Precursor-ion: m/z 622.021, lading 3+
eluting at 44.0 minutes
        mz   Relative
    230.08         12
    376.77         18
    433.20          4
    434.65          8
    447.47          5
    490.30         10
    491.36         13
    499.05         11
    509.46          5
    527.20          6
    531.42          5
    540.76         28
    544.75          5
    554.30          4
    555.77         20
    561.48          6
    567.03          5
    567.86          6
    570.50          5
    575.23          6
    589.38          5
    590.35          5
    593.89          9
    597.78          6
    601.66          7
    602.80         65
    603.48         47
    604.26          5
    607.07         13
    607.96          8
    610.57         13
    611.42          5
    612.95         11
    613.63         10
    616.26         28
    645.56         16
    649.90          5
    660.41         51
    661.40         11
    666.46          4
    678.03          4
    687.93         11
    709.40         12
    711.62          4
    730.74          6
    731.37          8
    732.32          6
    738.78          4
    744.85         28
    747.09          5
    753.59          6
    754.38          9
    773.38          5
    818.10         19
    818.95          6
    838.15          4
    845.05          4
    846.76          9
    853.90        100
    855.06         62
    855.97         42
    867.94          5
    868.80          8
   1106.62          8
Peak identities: -
Ranked matches: no reliable match

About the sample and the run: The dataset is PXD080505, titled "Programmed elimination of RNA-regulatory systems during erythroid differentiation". Species listed for the study: Homo sapiens and Mus musculus. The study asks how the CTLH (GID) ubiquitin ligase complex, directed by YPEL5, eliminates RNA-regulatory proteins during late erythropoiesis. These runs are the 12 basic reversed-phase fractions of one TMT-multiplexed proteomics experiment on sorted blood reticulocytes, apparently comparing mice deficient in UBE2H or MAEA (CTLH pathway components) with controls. Conditions of this sample: material: sorted blood reticulocytes; method: TMT multiplexed, SPS-MS3 with FAIMS; fraction: BPRP fraction 06. Protease for the digest: trypsin. For these spectra the fragmentation method was CID. Fragment masses are of low resolution, good to about 0.5 m/z.